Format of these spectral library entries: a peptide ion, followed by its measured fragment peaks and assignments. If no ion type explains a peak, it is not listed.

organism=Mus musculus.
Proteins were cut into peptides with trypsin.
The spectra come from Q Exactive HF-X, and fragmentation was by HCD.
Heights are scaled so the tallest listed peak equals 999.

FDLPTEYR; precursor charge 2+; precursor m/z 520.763
(120.083,406) = F immonium
(136.078,20) = Y immonium
(158.095,22) = y1-17
(171.115,22) = internal PT-28
(175.121,93) = y1
(181.099,16) = internal PT-18
(199.111,23) = internal PT
(235.111,251) = a2
(263.106,485) = b2
(310.144,31) = internal PTE-18
(321.159,41) = y2-17
(328.154,35) = internal PTE
(333.171,241) = y5(2+)
(338.187,262) = y2
(376.192,12) = b3
(389.713,22) = y6(2+)
(467.230,58) = y3
(491.221,17) = internal PTEY
(550.267,11) = y4-18
(551.258,12) = y4-17
(568.280,191) = y4
(647.323,59) = y5-18
(648.311,67) = y5-17
(665.334,999) = y5
(761.395,11) = y6-17
(778.419,209) = y6
(875.445,11) = y7-18
(893.449,100) = y7
Est. probability: 0.90

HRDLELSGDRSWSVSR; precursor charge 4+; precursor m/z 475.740
(147.587,18) = b2(2+)
(158.092,20) = y1-17
(159.091,41) = W immonium
(175.118,114) = y1
(205.101,235) = b3(2+)
(245.124,49) = y2-17
(261.643,110) = b4(2+)
(262.148,62) = y2
(277.142,21) = b2-17
(294.166,21) = b2
(326.164,432) = b5(2+)
(361.220,45) = y3
(373.701,23) = b6-18(2+)
(382.703,92) = b6(2+)
(409.195,162) = b3
(439.234,100) = y7(2+)
(448.250,109) = y4
(471.240,86) = precursor-18(4+)
(471.487,95) = precursor-17(4+)
(494.286,26) = a4
(522.277,74) = b4
(525.259,290) = y9(2+)
(559.769,45) = y10-18(2+)
(560.268,49) = y10-17(2+)
(568.775,999) = y10(2+)
(623.324,53) = a5
(625.317,361) = y11(2+)
(651.319,332) = b5
(689.839,61) = y12(2+)
(721.367,68) = y6
(761.370,19) = b13-18(2+)
Est. probability: 0.99